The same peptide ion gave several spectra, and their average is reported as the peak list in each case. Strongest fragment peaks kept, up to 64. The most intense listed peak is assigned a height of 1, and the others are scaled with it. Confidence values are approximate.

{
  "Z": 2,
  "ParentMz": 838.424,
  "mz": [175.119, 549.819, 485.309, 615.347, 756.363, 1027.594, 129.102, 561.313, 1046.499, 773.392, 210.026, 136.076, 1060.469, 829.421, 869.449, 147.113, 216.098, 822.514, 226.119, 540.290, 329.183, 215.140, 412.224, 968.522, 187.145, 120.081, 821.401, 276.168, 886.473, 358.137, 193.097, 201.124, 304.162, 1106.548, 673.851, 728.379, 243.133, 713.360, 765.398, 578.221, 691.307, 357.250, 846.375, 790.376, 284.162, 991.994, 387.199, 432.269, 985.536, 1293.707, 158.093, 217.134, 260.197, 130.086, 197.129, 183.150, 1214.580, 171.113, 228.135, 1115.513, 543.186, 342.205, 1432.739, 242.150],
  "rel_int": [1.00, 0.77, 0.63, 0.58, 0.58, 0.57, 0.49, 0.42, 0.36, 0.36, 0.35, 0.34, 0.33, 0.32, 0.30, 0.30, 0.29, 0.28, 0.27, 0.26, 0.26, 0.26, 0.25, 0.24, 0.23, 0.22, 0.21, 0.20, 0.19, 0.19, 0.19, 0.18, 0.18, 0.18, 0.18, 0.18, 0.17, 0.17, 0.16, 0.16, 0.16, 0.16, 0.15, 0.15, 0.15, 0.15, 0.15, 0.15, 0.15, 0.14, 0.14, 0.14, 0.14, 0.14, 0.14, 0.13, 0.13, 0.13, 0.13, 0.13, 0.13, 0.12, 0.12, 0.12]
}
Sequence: GYGGQDIVLPDETRR
Reliability: very high, 99%
Mods: none
Chemical formula: C71H114N22O25
Theoretical neutral mass: 1674.8325 Da
Share of listed intensity explained: 38%
Backbone bonds with an ion: 8 of 14
Taxon: Escherichia coli
Fragment matches: 175.119 y1 | 432.269 y3 | 561.313 y4 | 773.392 y6 | 886.473 y7 | 985.536 y8 | 549.819 y9++ | 728.379 y13++ | 578.221 b6 | 691.307 b7 | 790.376 b8 | 158.093 y1-NH3 | 756.363 y6-NH3 | 869.449 y7-NH3 | 968.522 y8-NH3 | 193.097 a2 | 829.421 precursor-H2O++ | 358.137 int GGQD | 387.199 int ETR | 136.076 immonium Y

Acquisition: The sample was obtained from Escherichia coli. Ion dissociation was performed by HCD.